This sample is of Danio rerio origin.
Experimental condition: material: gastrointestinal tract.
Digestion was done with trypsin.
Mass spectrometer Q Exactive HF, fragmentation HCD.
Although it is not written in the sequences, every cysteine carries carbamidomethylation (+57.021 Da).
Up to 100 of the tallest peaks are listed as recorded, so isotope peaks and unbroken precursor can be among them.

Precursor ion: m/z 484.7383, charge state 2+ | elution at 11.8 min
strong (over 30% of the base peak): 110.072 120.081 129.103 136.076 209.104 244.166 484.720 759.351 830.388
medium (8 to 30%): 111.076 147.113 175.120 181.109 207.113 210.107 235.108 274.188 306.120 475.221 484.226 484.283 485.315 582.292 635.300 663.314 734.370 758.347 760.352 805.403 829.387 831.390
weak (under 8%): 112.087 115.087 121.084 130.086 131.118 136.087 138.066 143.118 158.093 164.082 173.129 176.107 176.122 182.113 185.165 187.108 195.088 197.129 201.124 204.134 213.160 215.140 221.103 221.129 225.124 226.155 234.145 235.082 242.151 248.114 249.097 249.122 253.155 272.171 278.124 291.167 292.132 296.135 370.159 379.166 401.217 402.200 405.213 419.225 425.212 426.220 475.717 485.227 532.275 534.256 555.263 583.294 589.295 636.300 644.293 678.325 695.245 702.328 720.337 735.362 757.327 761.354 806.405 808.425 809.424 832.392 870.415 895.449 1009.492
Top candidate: YAVTETER (prob. 0.99)
Modified residues: none | Theoretical neutral mass: 967.4611 Da | Precursor mass error: +1.0 ppm | Explained intensity: 16% | Backbone bonds with an ion: 6 of 7 | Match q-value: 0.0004 | Protein's organism: Danio rerio
Explained peaks:
ion	m/z
imm. Y	136.076
y6	734.370
y1	175.120
y5	635.300
a2	207.113
b2	235.108
y7	805.403
y1-17	158.093
y4	534.256
y5 13C	636.300
y3	405.213
imm. R-17	112.087
y7 13C	806.405
y1 13C	176.122